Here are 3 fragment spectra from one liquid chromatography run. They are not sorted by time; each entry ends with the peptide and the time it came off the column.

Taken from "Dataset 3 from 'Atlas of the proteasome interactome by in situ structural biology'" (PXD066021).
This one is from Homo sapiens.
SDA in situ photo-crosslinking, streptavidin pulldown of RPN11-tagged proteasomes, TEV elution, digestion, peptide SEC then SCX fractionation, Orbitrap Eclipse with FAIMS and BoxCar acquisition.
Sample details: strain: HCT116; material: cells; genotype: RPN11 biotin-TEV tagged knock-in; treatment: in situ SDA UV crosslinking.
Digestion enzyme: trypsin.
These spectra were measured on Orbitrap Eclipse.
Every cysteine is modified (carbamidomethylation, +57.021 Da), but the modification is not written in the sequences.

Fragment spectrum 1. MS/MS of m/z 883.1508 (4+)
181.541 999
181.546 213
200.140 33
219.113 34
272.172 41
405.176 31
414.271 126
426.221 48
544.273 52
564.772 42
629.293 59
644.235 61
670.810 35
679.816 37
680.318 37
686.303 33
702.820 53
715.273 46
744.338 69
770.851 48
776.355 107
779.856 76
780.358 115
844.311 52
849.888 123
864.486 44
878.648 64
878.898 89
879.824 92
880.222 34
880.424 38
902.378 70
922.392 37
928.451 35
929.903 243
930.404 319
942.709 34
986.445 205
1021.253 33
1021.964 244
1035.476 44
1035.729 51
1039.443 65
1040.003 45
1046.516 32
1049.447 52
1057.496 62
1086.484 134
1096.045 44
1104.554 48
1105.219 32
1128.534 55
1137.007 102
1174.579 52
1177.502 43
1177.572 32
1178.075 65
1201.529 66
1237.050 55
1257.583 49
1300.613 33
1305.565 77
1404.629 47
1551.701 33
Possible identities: {"AKLTPGCEAEAETEAICFFVQQFTDMEHNR": 0.99}
Peaks accounted for: 930.40 y(14)++ 13C, 1021.96 y(16)++, 929.90 y(14)++, 986.45 y(15)++, 1086.48 y(17)++, 414.27 b(4), 849.89 y(13)++, 780.36 b(15)++ 13C, 776.36 y(12)++, 1137.01 y(18)++, 878.90 prec-NH3++++, 1305.57 y(10), 779.86 b(15)++, 902.38 y(7), 744.34 b(14)++, 1201.53 y(19)++, 1039.44 y(26)+++, 878.65 prec-H2O++++, 1057.50 b(10), 644.24 internal PGCEAE, 629.29 b(12)++, 1128.53 b(11), 1237.05 y(20)++, 702.82 y(11)++, 1049.45 y(8), 1257.58 b(12), 770.85 b(15)-H2O++, 426.22 y(3), 1404.63 y(11), 1177.50 y(9), 564.77 b(11)++, 680.32 b(13)++ 13C, 679.82 b(13)++, 670.81 b(13)-H2O++, 928.45 b(9), 686.30 y(5), 1551.70 y(12), 200.14 b(2)
Retention time: 92.5 min

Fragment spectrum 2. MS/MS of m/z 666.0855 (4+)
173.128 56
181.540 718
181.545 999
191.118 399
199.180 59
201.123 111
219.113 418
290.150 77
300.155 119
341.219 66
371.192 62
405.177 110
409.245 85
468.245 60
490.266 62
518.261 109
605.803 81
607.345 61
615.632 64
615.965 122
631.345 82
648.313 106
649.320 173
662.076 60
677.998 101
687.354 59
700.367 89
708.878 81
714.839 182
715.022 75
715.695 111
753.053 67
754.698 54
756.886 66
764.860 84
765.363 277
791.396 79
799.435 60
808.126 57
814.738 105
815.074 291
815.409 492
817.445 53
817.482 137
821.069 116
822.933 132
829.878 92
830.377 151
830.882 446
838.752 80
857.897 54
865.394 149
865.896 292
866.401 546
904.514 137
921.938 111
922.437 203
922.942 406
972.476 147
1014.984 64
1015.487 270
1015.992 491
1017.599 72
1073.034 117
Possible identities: {"FAADIISVLAMTMSGERECLKYR": 0.99}
Peaks accounted for: 866.40 y(14)++, 815.41 y(21)+++ 13C, 1015.99 y(17)++, 830.88 y(13)++, 219.11 b(2), 922.94 y(15)++, 191.12 a(2), 815.07 y(21)+++, 765.36 y(12)++, 714.84 y(11)++, 649.32 y(10)++, 972.48 y(16)++, 615.97 y(15)+++ 13C, 300.16 internal ADI, 201.12 internal IS, 405.18 b(4), 518.26 b(5), 700.37 b(7)-H2O, 631.35 b(6), 605.80 y(9)++, 838.75 y(22)+++, 791.40 y(20)+++, 290.15 b(3), 753.05 y(19)+++, 615.63 y(15)+++, 490.27 a(5), 371.19 internal AADI, 799.44 b(8)-H2O, 173.13 internal IS-CO, 817.45 b(8)
Retention time: 81.8 min

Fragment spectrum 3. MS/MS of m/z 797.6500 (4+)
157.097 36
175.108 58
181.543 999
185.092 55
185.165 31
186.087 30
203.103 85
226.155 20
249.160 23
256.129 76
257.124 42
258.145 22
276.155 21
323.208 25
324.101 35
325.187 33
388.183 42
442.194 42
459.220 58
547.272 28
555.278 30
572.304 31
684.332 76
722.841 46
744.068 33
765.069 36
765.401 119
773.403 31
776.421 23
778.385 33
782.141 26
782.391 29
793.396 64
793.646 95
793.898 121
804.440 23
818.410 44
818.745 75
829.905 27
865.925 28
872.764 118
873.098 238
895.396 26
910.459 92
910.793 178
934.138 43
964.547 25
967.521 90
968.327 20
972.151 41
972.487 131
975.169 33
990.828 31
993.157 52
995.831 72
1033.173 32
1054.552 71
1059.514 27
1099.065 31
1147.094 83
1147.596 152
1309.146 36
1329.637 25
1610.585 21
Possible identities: {"TTANAIYCPPKLQATLDM(+15.99)QSGIIHAAEEK": 0.99}
Peaks accounted for: 873.10 y(23)+++ 13C, 910.79 y(24)+++ 13C, 1147.60 y(21)++ 13C, 972.49 y(26)+++ 13C, 793.90 prec-NH3++++ 13C2, 872.76 y(23)+++, 793.65 prec-NH3++++ 13C, 910.46 y(24)+++, 967.52 y(9), 203.10 b(2), 1147.09 y(21)++, 684.33 y(6), 256.13 b(3)-H2O, 818.75 y(22)+++ 13C, 995.83 y(27)+++, 1054.55 y(10), 793.40 prec-NH3++++, 459.22 b(5), 175.11 a(2), 185.09 b(2)-H2O, 722.84 y(13)++, 818.41 y(22)+++, 934.14 y(25)+++, 257.12 internal ANA, 442.19 b(5)-NH3, 388.18 b(4), 972.15 y(26)+++, 765.07 y(21)+++, 572.30 b(6), 555.28 b(6)-NH3, 547.27 y(5), 829.91 y(15)++, 895.40 b(8), 323.21 internal PPK, 1329.64 y(12), 258.15 y(2)-H2O, 276.16 y(2)
Retention time: 56.8 min